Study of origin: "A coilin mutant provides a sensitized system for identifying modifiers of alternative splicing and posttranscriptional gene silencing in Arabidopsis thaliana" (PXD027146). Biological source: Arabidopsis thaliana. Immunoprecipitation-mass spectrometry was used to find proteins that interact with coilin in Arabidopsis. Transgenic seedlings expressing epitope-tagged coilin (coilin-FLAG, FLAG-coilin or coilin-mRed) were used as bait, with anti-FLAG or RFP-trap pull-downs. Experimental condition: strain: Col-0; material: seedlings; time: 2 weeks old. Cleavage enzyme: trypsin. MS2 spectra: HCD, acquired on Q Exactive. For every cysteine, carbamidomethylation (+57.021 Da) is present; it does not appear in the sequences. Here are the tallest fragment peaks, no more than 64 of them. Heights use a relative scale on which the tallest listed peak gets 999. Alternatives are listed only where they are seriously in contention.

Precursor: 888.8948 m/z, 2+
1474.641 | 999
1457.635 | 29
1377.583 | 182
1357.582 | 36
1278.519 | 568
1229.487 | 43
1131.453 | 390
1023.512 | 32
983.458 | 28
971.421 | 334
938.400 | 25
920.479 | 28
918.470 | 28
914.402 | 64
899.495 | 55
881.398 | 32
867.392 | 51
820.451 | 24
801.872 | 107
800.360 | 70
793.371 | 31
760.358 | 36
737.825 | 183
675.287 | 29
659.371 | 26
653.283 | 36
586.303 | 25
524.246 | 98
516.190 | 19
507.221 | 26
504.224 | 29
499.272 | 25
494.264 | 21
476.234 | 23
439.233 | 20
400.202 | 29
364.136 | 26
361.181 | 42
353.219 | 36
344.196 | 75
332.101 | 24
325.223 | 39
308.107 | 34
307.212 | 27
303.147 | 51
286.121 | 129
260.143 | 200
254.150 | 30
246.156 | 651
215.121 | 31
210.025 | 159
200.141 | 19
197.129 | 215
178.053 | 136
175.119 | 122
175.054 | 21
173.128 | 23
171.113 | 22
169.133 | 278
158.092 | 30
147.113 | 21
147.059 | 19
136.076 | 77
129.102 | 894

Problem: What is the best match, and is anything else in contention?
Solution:
* [Carbamyl]-MKPVFCGNFEYDAR	good

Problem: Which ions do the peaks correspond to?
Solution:
175.12 → y1
246.16 → y2
361.18 → y3
524.25 → y4
653.28 → y5
800.36 → y6
914.40 → y7
971.42 → y8
1131.45 → y9
1278.52 → y10
1377.58 → y11
1474.64 → y12
737.83 → y12++
801.87 → y13++
175.05 → b1
303.15 → b2
400.20 → b3
499.27 → b4
158.09 → y1-NH3
507.22 → y4-NH3
286.12 → b2-NH3
147.06 → a1
169.13 → internal-PV-CO
197.13 → internal-PV
308.11 → internal-FC
325.22 → internal-KPV
332.10 → internal-CGN
344.20 → internal-PVF
504.22 → internal-PVFC
136.08 → Imm-Y

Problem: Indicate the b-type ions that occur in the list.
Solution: b1, b2, b3 and b4.